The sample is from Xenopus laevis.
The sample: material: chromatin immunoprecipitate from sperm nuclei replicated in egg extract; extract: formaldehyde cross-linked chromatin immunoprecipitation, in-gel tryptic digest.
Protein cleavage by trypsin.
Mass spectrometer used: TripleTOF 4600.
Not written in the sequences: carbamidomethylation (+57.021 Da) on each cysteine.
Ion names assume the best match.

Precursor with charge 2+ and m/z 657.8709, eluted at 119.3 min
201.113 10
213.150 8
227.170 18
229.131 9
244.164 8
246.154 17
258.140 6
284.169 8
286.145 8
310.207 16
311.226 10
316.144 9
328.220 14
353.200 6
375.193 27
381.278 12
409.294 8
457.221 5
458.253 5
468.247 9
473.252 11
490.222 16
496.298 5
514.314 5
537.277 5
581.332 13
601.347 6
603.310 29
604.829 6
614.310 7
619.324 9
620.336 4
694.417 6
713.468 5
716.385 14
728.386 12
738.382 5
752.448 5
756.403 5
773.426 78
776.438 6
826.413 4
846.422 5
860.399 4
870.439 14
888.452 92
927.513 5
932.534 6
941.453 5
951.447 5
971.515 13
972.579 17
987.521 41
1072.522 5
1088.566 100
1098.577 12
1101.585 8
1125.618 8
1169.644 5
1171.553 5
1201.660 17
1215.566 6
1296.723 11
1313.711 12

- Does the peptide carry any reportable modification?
  No.

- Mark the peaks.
  246.154 is y2, 375.193 is y3, 490.222 is y4, 603.310 is y5, 716.385 is y6, 773.426 is y7, 888.452 is y8, 987.521 is y9, 1088.566 is y10, 1201.660 is y11, 328.220 is b3, 229.131 is y2-NH3, 756.403 is y7-NH3, 870.439 is y8-H2O, 310.207 is b3-H2O, 581.332 is b6-H2O, 694.417 is b7-H2O

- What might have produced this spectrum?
  ILTVDGIIDEAR
Conf.: high
Other candidates: n/a

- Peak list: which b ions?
  b3.

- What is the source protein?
  28S ribosomal protein S21, mitochondrial (mrps21.S, A0A1L8F4J0), residues 29 to 40 (not unique: other genes encoding it, 1).